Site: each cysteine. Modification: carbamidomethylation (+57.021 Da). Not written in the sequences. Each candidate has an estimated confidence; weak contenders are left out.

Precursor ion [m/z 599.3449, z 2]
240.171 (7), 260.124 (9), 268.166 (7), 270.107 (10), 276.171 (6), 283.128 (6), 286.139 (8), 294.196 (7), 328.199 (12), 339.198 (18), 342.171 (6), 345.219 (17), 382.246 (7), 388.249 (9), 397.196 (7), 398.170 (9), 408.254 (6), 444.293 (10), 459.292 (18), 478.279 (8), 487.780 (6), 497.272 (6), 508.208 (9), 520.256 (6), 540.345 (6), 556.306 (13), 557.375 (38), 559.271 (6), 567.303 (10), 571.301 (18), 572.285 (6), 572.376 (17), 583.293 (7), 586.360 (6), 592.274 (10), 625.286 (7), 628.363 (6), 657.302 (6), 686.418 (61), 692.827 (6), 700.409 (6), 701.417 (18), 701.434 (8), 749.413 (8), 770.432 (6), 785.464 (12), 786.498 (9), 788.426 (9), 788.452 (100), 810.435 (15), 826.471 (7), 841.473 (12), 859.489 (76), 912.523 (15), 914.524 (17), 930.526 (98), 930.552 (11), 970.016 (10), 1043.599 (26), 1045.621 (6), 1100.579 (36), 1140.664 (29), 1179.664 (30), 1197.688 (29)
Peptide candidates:
1. GPLAASELALGAK | 0.99
Intensity explained: 43%
Cleavages seen: 8 of 12
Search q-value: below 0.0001
Protein match: Cytoplasmic protein (CCNA_03433, A0A0H3CD31)
Organism: Caulobacter vibrioides
Precursor neutral mass: 1196.675 Da
Fragment annotation:
240.17	a3
268.17	b3
459.29	y5
497.27	b6
572.38	y6
701.42	y7
788.45	y8
810.44	b9
841.47	y9-H2O
859.49	y9
912.52	y10-H2O
930.53	y10
1140.66	y12
1197.69	prec

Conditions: Material from Caulobacter vibrioides NA1000 was analysed. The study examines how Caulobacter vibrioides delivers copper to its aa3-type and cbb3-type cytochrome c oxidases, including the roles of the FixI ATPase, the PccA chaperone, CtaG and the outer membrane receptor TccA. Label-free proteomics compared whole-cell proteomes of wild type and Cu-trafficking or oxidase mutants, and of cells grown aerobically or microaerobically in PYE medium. Sample details: strain: NA1000; material: whole cells. Protease used: trypsin. Tandem mass spectra were obtained on timsTOF Pro.